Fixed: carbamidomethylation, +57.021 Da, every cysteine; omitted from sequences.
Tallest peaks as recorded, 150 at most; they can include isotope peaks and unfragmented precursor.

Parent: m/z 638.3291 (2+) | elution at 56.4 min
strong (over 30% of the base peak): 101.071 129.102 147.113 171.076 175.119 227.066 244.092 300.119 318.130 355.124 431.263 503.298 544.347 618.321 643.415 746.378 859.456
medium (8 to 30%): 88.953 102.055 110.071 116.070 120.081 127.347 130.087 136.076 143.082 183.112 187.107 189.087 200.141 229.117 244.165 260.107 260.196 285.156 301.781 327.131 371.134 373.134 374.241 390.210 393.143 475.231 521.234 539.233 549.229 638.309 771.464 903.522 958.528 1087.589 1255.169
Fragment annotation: {"101.07": "imm. Q", "102.06": "imm. E", "171.08": "b2-H2O", "175.12": "y1", "189.09": "b2", "300.12": "b3-H2O", "318.13": "b3", "390.21": "y3", "503.30": "y4", "618.32": "y5", "746.38": "y6", "859.46": "y7", "958.53": "y8"}
Peptide: STEVLQDLTNR
Chance of being right: 99%
Elemental formula: C52H90N16O21
Calculated monoisotopic mass: 1274.6466 Da
Share of listed intensity explained: 35%
Bond coverage: 8 of 10
Protein's organism: Mus musculus
Residues the ladder does not order: S1-T2, T9-N10

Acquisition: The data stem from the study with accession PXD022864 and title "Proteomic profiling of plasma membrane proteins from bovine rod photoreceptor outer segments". Species in the dataset: Bos taurus and Mus musculus. Conditions of this sample: material: retina serial section; section number: 2. Protein cleavage by trypsin. Which instrument and fragmentation? Q Exactive HF and HCD.